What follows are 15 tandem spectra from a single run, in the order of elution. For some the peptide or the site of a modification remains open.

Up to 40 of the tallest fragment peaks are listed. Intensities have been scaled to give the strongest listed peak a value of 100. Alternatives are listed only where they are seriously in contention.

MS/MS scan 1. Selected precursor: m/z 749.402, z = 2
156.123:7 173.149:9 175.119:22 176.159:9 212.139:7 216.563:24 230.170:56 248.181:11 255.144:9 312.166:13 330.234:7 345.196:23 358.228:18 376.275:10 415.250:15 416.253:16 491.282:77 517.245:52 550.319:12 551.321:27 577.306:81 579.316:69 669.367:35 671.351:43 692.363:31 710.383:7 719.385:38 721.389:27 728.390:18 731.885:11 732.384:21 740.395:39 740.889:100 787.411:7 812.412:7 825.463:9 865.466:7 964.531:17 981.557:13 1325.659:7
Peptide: [TMT6plex]-DGDVGRP[Oxidation]GAVGPR
Reliability: 35%
Neutral mass: 1496.789 Da
Peak annotations: 740.889 [p-NH3++]; 577.306 [y12++]; 491.282 [y10++]; 230.170 [whole tag]; 517.245 [b3]; 740.395 [p-H2O++]; 669.367 [y7]; 345.196 [b1]; 175.119 [y1]; 964.531 [y10-NH3]; 981.557 [y10]; 312.166 [y3-NH3]; 255.144 [y2-NH3]; 825.463 [y8]; 812.412 [b6-NH3]; 865.466 [y9-NH3]

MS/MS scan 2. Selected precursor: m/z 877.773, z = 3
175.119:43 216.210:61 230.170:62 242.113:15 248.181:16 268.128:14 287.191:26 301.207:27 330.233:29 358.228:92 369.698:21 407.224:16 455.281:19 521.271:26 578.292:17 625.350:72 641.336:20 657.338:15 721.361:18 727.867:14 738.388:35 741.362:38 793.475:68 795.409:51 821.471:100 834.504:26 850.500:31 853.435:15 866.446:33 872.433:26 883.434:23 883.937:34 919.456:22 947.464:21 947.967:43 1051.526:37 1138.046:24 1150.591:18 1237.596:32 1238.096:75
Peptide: [TMT6plex]-GAP[Oxidation]GERGPSGPSGEVGQAGPP[Oxidation]GPAGAR
Reliability: 35%
Neutral mass: 2630.297 Da
Peak annotations: 358.228 [b2]; 230.170 [whole tag]; 795.409 [y9]; 947.967 [b19++ M+1]; 175.119 [y1]; 741.362 [b14++]; 1051.526 [y12]; 738.388 [y8]; 883.937 [b17++ M+1]; 866.446 [y10]; 330.233 [a2]; 287.191 [b1]; 883.434 [b17++]; 369.698 [y8++]; 947.464 [b19++]; 641.336 [y7]; 721.361 [y8-NH3]; 1150.591 [y13]; 407.224 [b6++]; 242.113 [int. AP[Oxidation]G]; 853.435 [b7-NH3]; 657.338 [b5]; 268.128 [int. GPP[Oxidation]]

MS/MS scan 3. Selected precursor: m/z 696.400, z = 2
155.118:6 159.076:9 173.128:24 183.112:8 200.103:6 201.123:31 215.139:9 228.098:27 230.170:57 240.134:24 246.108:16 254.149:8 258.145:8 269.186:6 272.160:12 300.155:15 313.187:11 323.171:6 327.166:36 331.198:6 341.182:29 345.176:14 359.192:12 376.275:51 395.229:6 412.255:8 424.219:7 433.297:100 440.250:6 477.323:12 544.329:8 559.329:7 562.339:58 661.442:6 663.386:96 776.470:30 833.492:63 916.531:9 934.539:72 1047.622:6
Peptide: VTGSITGLTEGK[TMT6plex]
Reliability: 99%
Mods: a TMT 6/10/11-plex tag on K12
Neutral mass: 1390.785 Da
Order taken from the database: V1-T2
Peak annotations: 433.297 [y2]; 663.386 [y4]; 934.539 [y7]; 833.492 [y6]; 562.339 [y3]; 230.170 [whole tag]; 376.275 [y1]; 327.166 [b4-H2O]; 201.123 [b2]; 776.470 [y5]; 228.098 [int. TGS-H2O]; 240.134 [b3-H2O]; 173.128 [a2]; 246.108 [int. TGS]; 345.176 [b4]; 359.192 [int. TGSI]; 272.160 [int. ITG]; 215.139 [int. IT]; 916.531 [y7-H2O]; 159.076 [int. TG]; 544.329 [y3-H2O]; 183.112 [b2-H2O]; 258.145 [b3]; 254.149 [int. ITG-H2O]; 1047.622 [y8]; 440.250 [b5-H2O]

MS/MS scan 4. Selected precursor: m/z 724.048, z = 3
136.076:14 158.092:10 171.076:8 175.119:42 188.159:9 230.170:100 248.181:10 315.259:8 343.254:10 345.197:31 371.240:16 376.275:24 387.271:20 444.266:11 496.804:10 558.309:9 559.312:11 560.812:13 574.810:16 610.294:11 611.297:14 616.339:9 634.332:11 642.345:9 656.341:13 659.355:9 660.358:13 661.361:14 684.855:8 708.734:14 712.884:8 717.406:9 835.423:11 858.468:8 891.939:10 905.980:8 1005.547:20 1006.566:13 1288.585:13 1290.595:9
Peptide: [TMT6plex]-K[TMT6plex]EGNTC[Carbamidomethyl]YLENDLVR with an M+1 precursor
Reliability: 90%
Mods: a TMT 6/10/11-plex tag on the N-terminus, a TMT 6/10/11-plex tag on K1 and carbamidomethylation on C6
Neutral mass: 2169.122 Da (M+1 peak)
Order taken from the database: K1-N4, T5-C6, N10-D11, L12-V13
Peak annotations: 230.170 [whole tag]; 175.119 [y1]; 387.271 [y3]; 574.810 [b6++]; 136.076 [Y immonium]; 656.341 [b7++]; 444.266 [b4++]; 891.939 [b11++]; 158.092 [y1-NH3]; 616.339 [y5]; 712.884 [b8++]; 858.468 [y7]

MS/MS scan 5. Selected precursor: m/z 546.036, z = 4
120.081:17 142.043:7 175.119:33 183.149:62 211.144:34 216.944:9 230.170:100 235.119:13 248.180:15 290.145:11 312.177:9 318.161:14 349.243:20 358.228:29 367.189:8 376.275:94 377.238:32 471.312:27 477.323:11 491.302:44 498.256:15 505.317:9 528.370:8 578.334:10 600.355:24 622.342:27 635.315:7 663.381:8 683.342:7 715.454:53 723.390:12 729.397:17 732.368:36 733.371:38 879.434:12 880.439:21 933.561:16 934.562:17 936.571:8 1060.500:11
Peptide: [TMT6plex]-QIEESEDVANLTMN[Deamidated]K[TMT6plex] with an M+1 precursor
Reliability: 55%
Neutral mass: 2180.115 Da (M+1 peak)
Peak annotations: 230.170 [whole tag]; 376.275 [y1]; 491.302 [y2]; 358.228 [b1]; 471.312 [b2]; 622.342 [y3]; 600.355 [b3]; 729.397 [b4]; 723.390 [y4]; 1060.500 [b7]

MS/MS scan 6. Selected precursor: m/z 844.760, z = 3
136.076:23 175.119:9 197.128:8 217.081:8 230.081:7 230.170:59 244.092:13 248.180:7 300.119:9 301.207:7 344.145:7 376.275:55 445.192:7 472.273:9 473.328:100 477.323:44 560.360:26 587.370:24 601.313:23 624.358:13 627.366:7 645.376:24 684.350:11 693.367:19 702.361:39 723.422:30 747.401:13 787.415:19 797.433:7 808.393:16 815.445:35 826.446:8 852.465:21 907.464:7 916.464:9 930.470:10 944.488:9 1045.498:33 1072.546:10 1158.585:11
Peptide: [TMT6plex]-NQETIN[Deamidated]DLTDQLEYM[Oxidation]TK[TMT6plex] with an M+1 precursor
Reliability: 90%
Mods: a TMT 6/10/11-plex tag on the N-terminus, deamidation on N6, oxidation on M15 and a TMT 6/10/11-plex tag on K17
Neutral mass: 2531.258 Da (M+1 peak)
Order taken from the database: N1-Q2, T9-L12
Peak annotations: 230.170 [whole tag]; 376.275 [y1]; 477.323 [y2]; 702.361 [b4]; 815.445 [b5]; 1045.498 [b7]; 723.422 [y4-CH4SO]; 560.360 [y3-CH4SO]; 136.076 [Y immonium]; 601.313 [b3]; 852.465 [y5-CH4SO]; 787.415 [y4]; 624.358 [y3]; 244.092 [int. DQ]; 684.350 [b4-H2O]; 1158.585 [b8]; 930.470 [b6]; 472.273 [b2]; 916.464 [y5]; 217.081 [int. TD]; 445.192 [int. TIN[Deamidated]D]; 344.145 [int. IN[Deamidated]D]; 797.433 [b5-H2O]

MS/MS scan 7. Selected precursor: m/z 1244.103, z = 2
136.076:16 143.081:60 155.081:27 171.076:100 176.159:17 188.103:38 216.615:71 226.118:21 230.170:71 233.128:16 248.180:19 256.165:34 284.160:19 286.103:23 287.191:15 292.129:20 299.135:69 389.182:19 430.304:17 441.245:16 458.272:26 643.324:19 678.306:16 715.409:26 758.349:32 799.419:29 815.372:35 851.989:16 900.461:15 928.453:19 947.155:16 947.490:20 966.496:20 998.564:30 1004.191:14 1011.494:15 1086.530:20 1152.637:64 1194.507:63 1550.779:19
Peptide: [TMT6plex]-GPSGDDGLTGPAGPSGPPGPPGPPGY
Reliability: 60%
Neutral mass: 2486.191 Da
Peak annotations: 230.170 [whole tag]; 815.372 [b7]; 758.349 [b6]; 1086.530 [b10]; 643.324 [b5]; 928.453 [b8]; 136.076 [Y immonium]; 1011.494 [b9-H2O]; 287.191 [b1]; 900.461 [a8]

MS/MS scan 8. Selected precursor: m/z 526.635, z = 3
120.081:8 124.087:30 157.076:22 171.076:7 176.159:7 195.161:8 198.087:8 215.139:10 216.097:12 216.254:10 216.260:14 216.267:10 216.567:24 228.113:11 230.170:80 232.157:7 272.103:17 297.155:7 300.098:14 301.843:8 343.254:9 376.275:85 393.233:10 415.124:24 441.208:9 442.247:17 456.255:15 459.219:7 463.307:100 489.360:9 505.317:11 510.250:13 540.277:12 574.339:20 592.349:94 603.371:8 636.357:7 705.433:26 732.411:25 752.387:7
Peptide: SGVNTVTTLIESK[TMT6plex]
Reliability: 85%
Mods: a TMT 6/10/11-plex tag on K13
Neutral mass: 1576.883 Da
Order taken from the database: S1-T5, V6-L9
Peak annotations: 463.307 [y2]; 592.349 [y3]; 376.275 [y1]; 230.170 [whole tag]; 705.433 [y4]; 574.339 [y3-H2O]; 540.277 [b6-H2O]; 216.097 [int. NT]; 215.139 [int. TL]; 441.208 [b5-H2O]; 198.087 [int. NT-H2O]; 232.157 [y2++]; 459.219 [b5]

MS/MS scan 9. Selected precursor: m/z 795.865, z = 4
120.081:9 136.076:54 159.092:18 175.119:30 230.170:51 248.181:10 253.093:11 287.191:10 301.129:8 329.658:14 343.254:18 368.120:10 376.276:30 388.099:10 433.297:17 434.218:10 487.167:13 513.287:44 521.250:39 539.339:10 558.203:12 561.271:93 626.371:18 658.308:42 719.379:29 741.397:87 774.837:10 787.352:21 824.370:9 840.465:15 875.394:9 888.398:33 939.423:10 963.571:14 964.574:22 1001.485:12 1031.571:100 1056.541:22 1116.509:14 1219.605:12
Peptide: [TMT6plex]-GPEIDVSEYYHDN[Deamidated]QWDITEHSMQR with an M+1 precursor
Reliability: 75%
Lower-ranked matches: [TMT6plex]-GPEIDVSEYYHDNQWDITEHSMQR with an M+2 precursor [10%]
Neutral mass: 3179.431 Da (M+1 peak)
Peak annotations, assuming the first: 741.397 [b5]; 136.076 [Y immonium]; 230.170 [whole tag]; 513.287 [b3]; 658.308 [y5]; 521.250 [y4]; 888.398 [y7]; 175.119 [y1]; 1056.541 [b8]; 787.352 [y6]; 626.371 [b4]; 159.092 [W immonium]; 840.465 [b6]; 1116.509 [y9]; 329.658 [y5++]; 1001.485 [y8]; 1219.605 [b9]; 253.093 [int. HD]; 939.423 [b14++]; 368.120 [int. HDN[Deamidated]]; 287.191 [b1]; 434.218 [y3]; 875.394 [b13++]; 301.129 [int. YH]

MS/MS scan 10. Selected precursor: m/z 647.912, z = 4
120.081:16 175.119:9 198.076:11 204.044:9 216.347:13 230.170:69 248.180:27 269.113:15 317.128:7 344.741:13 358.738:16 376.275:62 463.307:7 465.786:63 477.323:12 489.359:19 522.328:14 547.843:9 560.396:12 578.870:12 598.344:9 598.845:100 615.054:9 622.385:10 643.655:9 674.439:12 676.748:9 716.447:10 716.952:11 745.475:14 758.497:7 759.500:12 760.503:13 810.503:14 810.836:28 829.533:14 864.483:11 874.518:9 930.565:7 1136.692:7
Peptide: [TMT6plex]-K[TMT6plex]EVDLLSLK[TMT6plex]EANAIK[TMT6plex] with an M+1 precursor
Reliability: 99%
Mods: a TMT 6/10/11-plex tag on the N-terminus, a TMT 6/10/11-plex tag on K1, a TMT 6/10/11-plex tag on K9 and a TMT 6/10/11-plex tag on K15
Neutral mass: 2587.619 Da (M+1 peak)
Order taken from the database: K1-E2, V3-D4, L8-K9
Peak annotations: 230.170 [whole tag]; 465.786 [b4++]; 376.275 [y1]; 489.359 [y2]; 358.738 [b2++]; 522.328 [b5++]; 829.533 [y11++]; 745.475 [y5]; 674.439 [y4]; 560.396 [y3]; 578.870 [b6++]; 716.952 [y9++ M+1]; 716.447 [y9++]; 622.385 [b7++]; 874.518 [y6]; 676.748 [b12+++]; 615.054 [b10+++]; 930.565 [b4]

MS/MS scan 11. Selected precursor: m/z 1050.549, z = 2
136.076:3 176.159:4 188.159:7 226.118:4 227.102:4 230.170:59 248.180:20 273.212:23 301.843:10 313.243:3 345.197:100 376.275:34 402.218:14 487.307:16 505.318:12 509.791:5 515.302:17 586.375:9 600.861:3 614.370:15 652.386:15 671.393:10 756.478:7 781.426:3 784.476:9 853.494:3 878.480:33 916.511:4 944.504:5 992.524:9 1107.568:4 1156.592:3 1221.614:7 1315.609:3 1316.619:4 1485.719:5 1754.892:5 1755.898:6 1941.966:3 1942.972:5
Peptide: [TMT6plex]-N[Deamidated]GIVGLC[Carbamidomethyl]YNPEFEK[TMT6plex] with an M+1 precursor
Reliability: 90%
Mods: a TMT 6/10/11-plex tag on the N-terminus, deamidation on N1, carbamidomethylation on C7 and a TMT 6/10/11-plex tag on K14
Neutral mass: 2099.083 Da (M+1 peak)
Order taken from the database: none
Peak annotations: 345.197 [b1]; 230.170 [whole tag]; 376.275 [y1]; 878.480 [y5]; 515.302 [b3]; 487.307 [a3]; 652.386 [y3]; 614.370 [b4]; 402.218 [b2]; 505.318 [y2]; 671.393 [b5]; 784.476 [b6]; 992.524 [y6]; 586.375 [a4]; 756.478 [a6]; 1221.614 [b9]; 1755.898 [y13 M+1]; 944.504 [b7]; 1754.892 [y13]; 1485.719 [y10]; 227.102 [int. PE]; 1316.619 [y8 M+1]; 916.511 [a7]; 1107.568 [b8]; 1315.609 [y8]; 136.076 [Y immonium]; 781.426 [y4]

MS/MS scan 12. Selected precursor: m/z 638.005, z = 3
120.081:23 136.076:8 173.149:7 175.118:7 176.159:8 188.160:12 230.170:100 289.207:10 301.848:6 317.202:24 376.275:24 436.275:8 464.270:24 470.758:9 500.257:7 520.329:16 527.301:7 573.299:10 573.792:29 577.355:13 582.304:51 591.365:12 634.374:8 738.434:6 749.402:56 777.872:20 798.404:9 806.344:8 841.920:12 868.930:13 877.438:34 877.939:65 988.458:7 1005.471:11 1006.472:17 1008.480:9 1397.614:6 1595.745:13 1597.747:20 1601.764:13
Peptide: unknown
Neutral mass: 1910.993 Da

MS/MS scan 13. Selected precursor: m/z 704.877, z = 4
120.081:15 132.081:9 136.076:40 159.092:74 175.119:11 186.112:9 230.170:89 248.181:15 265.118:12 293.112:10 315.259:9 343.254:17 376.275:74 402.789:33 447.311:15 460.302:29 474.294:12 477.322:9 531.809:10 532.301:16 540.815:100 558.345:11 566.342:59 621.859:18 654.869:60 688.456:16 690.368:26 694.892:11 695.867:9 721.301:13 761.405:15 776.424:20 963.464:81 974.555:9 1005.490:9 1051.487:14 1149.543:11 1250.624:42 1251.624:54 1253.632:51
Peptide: [TMT6plex]-LMSEASDWLYEQPDDAK[TMT6plex]K[TMT6plex] with an M+3 precursor
Reliability: 98%
Mods: a TMT 6/10/11-plex tag on the N-terminus, a TMT 6/10/11-plex tag on K17 and a TMT 6/10/11-plex tag on K18
Neutral mass: 2815.479 Da (M+3 peak)
Order taken from the database: S3-E4, S6-D7, E11-Q12, P13-D14, A16-K17
Peak annotations: 230.170 [whole tag]; 963.464 [b7]; 376.275 [y1]; 159.092 [W immonium]; 566.342 [y6++]; 136.076 [Y immonium]; 402.789 [y3++]; 460.302 [y4++]; 690.368 [b4]; 776.424 [y9++]; 621.859 [y7-NH3++]; 343.254 [b1]; 761.405 [b5]; 474.294 [b2]; 265.118 [int. YE-CO]; 694.892 [y8++]; 1149.543 [b8]; 293.112 [int. YE]; 315.259 [a1]

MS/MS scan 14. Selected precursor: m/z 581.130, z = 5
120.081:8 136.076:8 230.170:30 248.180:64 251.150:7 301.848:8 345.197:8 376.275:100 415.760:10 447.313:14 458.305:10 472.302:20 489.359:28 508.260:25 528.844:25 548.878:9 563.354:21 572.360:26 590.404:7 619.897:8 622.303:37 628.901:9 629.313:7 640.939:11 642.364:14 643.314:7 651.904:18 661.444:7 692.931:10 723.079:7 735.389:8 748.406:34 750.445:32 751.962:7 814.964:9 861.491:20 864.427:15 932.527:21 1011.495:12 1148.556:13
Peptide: [TMT6plex]-YDNLEFHHLSIPSLDATLK[TMT6plex]AR with an M+3 precursor
Reliability: 65%
Neutral mass: 2900.614 Da (M+3 peak)
Peak annotations: 622.303 [b3]; 230.170 [whole tag]; 508.260 [b2]; 864.427 [b5]; 1148.556 [b7]; 1011.495 [b6]; 136.076 [Y immonium]; 120.081 [F immonium]; 735.389 [b4]; 643.314 [b8++]

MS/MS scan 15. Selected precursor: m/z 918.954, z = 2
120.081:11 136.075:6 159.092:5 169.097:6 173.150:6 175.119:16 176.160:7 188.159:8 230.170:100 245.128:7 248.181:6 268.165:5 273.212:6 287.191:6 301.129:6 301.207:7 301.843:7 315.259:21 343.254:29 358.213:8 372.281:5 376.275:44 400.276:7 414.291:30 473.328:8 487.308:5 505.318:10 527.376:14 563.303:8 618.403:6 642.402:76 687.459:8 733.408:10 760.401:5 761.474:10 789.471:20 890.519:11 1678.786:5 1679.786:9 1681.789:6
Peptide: [TMT6plex]-GLSGSEANC[Carbamidomethyl]AIELMR
Reliability: 60%
Neutral mass: 1835.893 Da
Peak annotations: 230.170 [whole tag]; 175.119 [y1]; 400.276 [b2]; 287.191 [b1]; 372.281 [a2]; 487.308 [b3]; 760.401 [b6]

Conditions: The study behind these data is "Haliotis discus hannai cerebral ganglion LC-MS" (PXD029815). The sample was taken from Haliotis discus hannai. The study asks why abalone movement behaviour differs between day and night. Cerebral ganglia of Haliotis discus hannai were collected at midnight (group D) and noon (group L) and compared by TMT quantitative proteomics; the labelled peptide mix was fractionated into 10 fractions, each run once. Conditions of this sample: run type: fraction series; material: cerebral ganglion; time of day: 00:00 (group D) and 12:00 (group L) mixed in TMT set. Digestion protease: trypsin. The peptide ions were fragmented by HCD; the mass spectrometer was LTQ FT.